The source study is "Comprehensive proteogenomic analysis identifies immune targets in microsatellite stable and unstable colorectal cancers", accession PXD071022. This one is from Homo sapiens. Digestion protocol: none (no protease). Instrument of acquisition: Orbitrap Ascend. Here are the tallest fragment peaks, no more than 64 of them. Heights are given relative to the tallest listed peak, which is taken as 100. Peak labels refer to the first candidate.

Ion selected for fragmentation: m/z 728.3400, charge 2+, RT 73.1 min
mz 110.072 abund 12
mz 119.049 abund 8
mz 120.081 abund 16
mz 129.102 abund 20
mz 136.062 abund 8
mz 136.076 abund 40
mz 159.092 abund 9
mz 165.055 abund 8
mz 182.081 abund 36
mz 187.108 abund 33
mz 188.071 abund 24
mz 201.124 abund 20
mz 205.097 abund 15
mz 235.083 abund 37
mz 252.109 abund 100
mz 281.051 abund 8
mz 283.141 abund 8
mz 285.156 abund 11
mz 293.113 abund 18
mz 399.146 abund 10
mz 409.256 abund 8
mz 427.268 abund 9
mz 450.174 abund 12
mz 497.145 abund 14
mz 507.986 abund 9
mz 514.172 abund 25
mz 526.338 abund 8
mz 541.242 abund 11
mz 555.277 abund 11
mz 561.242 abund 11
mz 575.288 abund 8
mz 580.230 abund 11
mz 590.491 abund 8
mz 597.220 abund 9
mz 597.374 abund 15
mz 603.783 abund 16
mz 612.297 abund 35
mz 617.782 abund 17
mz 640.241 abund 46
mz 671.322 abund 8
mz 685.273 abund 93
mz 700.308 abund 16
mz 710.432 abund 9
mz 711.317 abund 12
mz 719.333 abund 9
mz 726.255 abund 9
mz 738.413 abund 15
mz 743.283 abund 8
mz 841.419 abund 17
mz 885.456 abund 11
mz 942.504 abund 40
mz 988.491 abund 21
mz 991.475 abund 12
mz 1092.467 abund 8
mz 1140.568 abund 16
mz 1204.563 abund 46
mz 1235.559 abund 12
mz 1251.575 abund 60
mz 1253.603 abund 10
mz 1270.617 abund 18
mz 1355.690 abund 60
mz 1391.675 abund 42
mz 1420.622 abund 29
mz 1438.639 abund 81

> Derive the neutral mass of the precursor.
It is 1454.665 Da, since (m/z − 1.00728) × 2 gives that value.

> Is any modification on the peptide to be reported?
Yes. The peptide carries the following: oxidation on M3.

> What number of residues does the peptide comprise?
Residues: 12.

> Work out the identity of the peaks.
110.072 immonium H | 159.092 immonium W | 205.097 y1 | 235.083 b2-NH3 | 252.109 b2 | 285.156 int LNG | 399.146 b3 | 450.174 b4-CH4SO | 497.145 b4-NH3 | 514.172 b4 | 541.242 b9++ | 561.242 b10-NH3++ | 617.782 b11-NH3++ | 671.322 y11++ | 719.333 precursor-H2O++ | 726.255 b6 | 942.504 y8 | 1140.568 y10-CH4SO | 1204.563 y10 | 1251.575 b11

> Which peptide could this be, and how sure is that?
NHM(ox)DPDKLNGLW
Probability correct: 0.99